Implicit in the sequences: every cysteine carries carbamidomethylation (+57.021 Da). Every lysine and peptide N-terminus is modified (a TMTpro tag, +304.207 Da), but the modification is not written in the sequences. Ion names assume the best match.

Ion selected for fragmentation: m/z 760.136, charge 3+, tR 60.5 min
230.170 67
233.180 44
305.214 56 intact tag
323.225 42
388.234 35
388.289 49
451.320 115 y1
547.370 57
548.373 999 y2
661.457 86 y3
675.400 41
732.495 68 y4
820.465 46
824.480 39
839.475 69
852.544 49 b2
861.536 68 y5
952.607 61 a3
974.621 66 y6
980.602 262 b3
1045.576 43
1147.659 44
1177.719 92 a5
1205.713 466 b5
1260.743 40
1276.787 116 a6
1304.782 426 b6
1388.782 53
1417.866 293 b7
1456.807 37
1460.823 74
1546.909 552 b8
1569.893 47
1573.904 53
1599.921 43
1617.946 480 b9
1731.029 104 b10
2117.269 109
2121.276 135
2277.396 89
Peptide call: DKQPQVLEAIPK, 0.99
Elemental formula: C85[13C]21H179N19[15N]6O28 | Calculated mass: 2277.3878 Da | Share of listed intensity explained: 78% | Bonds covered: 9 of 11

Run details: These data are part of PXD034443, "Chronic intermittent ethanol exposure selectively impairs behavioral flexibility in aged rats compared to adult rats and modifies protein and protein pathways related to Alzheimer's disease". The specimen is from Rattus norvegicus. Conditions of this sample: material: hippocampus; time: aged (70 weeks old at start); tmt mix: ethanol gavage and water gavage rats; fraction: 6. Proteolysis: trypsin. Data were collected on Q Exactive HF.